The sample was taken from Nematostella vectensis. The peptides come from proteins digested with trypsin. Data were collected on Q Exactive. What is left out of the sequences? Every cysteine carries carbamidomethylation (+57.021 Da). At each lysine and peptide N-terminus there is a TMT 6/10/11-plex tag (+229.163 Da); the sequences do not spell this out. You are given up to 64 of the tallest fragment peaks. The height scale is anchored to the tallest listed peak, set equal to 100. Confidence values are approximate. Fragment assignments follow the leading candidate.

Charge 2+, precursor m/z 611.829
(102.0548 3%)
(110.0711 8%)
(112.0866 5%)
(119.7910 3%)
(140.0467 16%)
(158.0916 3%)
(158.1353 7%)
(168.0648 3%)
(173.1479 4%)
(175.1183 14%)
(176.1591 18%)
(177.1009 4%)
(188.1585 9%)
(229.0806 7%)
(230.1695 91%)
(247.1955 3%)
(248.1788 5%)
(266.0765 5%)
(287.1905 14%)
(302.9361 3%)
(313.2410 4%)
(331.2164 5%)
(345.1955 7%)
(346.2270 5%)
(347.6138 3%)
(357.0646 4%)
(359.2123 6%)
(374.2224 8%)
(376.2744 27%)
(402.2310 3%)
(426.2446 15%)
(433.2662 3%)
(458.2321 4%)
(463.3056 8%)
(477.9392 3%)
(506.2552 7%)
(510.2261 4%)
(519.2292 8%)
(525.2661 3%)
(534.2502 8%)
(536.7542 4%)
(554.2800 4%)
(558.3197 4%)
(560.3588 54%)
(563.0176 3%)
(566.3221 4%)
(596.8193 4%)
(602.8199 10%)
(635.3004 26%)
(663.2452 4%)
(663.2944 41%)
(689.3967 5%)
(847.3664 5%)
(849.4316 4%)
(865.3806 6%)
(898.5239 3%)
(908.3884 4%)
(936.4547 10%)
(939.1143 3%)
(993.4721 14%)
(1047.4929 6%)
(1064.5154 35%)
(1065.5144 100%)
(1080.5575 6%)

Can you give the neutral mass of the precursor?
By the relation M = (m/z − 1.00728) × 2, M is 1221.643 Da.

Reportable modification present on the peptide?
No, none.

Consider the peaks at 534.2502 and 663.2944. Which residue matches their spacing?
That is a gap of 129.0442, so it matches glutamate (E) (residue mass 129.0426).

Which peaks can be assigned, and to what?
102.0548: immonium E
230.1695: tag ion
287.1905: b1
346.2270: a2
374.2224: b2
376.2744: y1
463.3056: y2
506.2552: a3
534.2502: b3
560.3588: y3
602.8199: precursor-H2O++
635.3004: a4
663.2944: b4
689.3967: y4
849.4316: y5
936.4547: y6

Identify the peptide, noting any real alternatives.
GSCEPSK (confidence 99%)

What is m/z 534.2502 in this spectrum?
The ion b3 gives the peak at m/z 534.2502; it corresponds to the first 3 residues (GSC), charge 1+.